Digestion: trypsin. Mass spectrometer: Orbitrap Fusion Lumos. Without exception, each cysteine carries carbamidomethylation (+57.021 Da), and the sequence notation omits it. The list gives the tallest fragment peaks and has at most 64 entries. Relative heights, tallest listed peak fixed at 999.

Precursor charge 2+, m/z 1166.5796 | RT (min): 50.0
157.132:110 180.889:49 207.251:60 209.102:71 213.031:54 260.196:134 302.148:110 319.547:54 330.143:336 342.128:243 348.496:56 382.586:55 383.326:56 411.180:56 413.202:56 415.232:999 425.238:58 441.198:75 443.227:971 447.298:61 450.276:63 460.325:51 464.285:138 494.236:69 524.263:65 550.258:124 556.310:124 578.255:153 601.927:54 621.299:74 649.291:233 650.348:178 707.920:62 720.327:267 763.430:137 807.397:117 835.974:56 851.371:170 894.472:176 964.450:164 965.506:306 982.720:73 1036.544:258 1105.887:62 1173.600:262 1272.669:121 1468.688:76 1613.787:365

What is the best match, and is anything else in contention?
1) (-17.03)-QFAILYPEDVHAAMIGEGFLK (0.99)

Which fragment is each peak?
209.102: int. HA; 260.196: y2; 302.148: a3; 330.143: b3; 342.128: int. PED; 411.180: int. HAAM; 415.232: a4; 441.198: int. PEDV; 443.227: b4; 464.285: y4; 556.310: b5; 578.255: int. PEDVH; 649.291: int. PEDVHA; 650.348: y6; 763.430: y7; 807.397: y15²⁺; 894.472: y8; 965.506: y9; 1036.544: y10; 1173.600: y11; 1272.669: y12; 1613.787: y15

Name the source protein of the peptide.
YhcH/YjgK/YiaL family protein (Fjoh_4189, A5FC69), residues 121 to 141.

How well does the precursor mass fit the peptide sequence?
A theoretical m/z of 1166.5877 puts the error at -7.0 ppm.